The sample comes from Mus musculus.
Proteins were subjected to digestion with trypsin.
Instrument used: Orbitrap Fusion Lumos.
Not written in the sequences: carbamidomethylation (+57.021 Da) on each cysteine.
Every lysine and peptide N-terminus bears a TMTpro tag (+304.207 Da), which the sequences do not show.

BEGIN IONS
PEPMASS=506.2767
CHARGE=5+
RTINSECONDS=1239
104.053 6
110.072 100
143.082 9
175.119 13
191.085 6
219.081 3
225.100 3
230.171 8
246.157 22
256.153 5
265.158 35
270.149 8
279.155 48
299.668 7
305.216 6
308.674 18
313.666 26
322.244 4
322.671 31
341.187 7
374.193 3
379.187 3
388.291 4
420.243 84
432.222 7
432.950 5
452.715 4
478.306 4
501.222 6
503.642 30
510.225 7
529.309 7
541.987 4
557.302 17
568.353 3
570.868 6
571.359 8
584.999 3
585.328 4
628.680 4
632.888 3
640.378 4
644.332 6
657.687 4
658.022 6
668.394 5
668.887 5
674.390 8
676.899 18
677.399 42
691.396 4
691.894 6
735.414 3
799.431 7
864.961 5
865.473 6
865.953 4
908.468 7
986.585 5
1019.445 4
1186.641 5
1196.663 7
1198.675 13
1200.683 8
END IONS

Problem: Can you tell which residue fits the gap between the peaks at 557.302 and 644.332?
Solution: A gap of 87.030 fits serine (S), residue mass 87.032.

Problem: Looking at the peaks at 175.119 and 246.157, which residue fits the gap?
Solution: Observed 71.038, residue mass 71.037, matched to alanine (A).

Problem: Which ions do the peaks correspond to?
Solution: 175.119 y1, 246.157 y2, 432.222 y4, 432.950 y6³⁺, 503.642 y8³⁺, 541.987 y9³⁺, 584.999 y10³⁺, 628.680 y11³⁺, 657.687 y12³⁺, 420.243 b1, 557.302 b2, 279.155 b2²⁺, 644.332 b3, 322.671 b3²⁺, 452.715 b5²⁺, 1019.445 b6, 510.225 b6²⁺, 270.149 b2-H2O²⁺, 313.666 b3-H2O²⁺, 379.187 b4-H2O²⁺, 501.222 b6-H2O²⁺, 529.309 a2, 191.085 SM-CO internal, 219.081 SM internal, 225.100 HS internal, 104.053 imm. M, 110.072 imm. H, 305.216 tag ion, 585.328 y10³⁺ iso1, 658.022 y12³⁺ iso1

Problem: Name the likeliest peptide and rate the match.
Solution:
1) DHSMEDPDKKGEAR, very strong

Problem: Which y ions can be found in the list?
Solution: y1, y2, y4, y6, y8, y9, y10, y11 and y12.

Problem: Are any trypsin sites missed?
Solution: Missed after K9 and K10; count 2.

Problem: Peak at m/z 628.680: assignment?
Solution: m/z 628.680 is assigned as y11³⁺, that is, the last 11 residues (MEDPDKKGEAR), charge 3+.